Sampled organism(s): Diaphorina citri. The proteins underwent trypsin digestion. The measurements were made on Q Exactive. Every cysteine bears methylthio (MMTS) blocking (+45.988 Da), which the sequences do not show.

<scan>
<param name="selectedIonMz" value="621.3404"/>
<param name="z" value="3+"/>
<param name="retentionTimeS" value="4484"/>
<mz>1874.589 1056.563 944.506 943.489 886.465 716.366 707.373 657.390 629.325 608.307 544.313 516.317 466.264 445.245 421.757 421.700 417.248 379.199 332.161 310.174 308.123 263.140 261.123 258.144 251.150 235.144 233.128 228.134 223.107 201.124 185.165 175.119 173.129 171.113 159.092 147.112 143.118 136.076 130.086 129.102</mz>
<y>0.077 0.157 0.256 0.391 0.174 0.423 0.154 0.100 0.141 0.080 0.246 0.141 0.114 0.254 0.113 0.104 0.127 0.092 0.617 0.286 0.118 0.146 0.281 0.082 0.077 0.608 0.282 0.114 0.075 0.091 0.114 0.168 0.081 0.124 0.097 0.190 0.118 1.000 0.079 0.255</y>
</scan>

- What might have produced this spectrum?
  YVPYALVLGGISYGVYK
Posterior probability: 0.99
Alternatives: n/a

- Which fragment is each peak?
  147.112 (y(1)), 310.174 (y(2)), 466.264 (y(4)), 629.325 (y(5)), 716.366 (y(6)), 886.465 (y(8)), 943.489 (y(9)), 1056.563 (y(10)), 263.140 (b(2)), 707.373 (b(6)), 129.102 (y(1)-H2O), 130.086 (y(1)-NH3), 235.144 (a(2)), 143.118 (int(LG-CO)), 171.113 (int(LG)), 173.129 (int(IS-CO)), 201.124 (int(IS)), 228.134 (int(LGG)), 233.128 (int(PY-CO)), 258.144 (int(GIS)), 261.123 (int(PY)), 308.123 (int(SYG)), 332.161 (int(PYA)), 445.245 (int(PYAL)), 544.313 (int(PYALV)), 136.076 (Y immonium)

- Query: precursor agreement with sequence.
  m/z (calc) = 621.3415; error = -1.7 ppm.

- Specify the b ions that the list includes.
  b2 and b6.